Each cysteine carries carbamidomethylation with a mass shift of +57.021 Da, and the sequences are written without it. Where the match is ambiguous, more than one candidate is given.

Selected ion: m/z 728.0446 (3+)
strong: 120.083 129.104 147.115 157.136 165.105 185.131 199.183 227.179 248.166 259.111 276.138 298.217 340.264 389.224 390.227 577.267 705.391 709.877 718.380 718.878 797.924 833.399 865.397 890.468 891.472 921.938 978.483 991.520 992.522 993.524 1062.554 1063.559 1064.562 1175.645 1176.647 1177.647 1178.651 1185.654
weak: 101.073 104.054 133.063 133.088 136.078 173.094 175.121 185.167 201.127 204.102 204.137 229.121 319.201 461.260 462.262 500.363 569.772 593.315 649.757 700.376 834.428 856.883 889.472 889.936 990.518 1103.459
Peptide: IIILPGGGVHQDNCEM[Oxidation]IATK
Confidence: 0.90
Other contenders: none
Modified residues: oxidation on M16
Calculated mass: 2181.0922 Da
Error: +9.0 ppm
Intensity explained: 32%
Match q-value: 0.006
Protein match: PF03932 family protein CutC (cutC, A0A5F0ME39)
Residues: 179-198
Taxon: Carnobacterium divergens
Order taken from the database: P5-I17
Annotated peaks: 101.073 is Q immonium; 104.054 is M immonium; 129.104 is y1-H2O; 147.115 is y1; 199.183 is a2; 227.179 is b2; 248.166 is y2; 319.201 is y3; 340.264 is b3; 833.399 is y16-CH4SO²⁺; 856.883 is y16-NH3²⁺; 865.397 is y16²⁺; 889.936 is y17-CH4SO²⁺; 921.938 is y17²⁺; 978.483 is y18²⁺

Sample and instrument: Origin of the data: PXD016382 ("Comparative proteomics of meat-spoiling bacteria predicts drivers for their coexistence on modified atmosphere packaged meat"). Sample conditions: material: bacterial cells; medium: meat simulation medium; time: exponential growth phase. Peptides were produced with trypsin as the protease. Fragmentation by HCD; spectra measured on Q Exactive HF-X.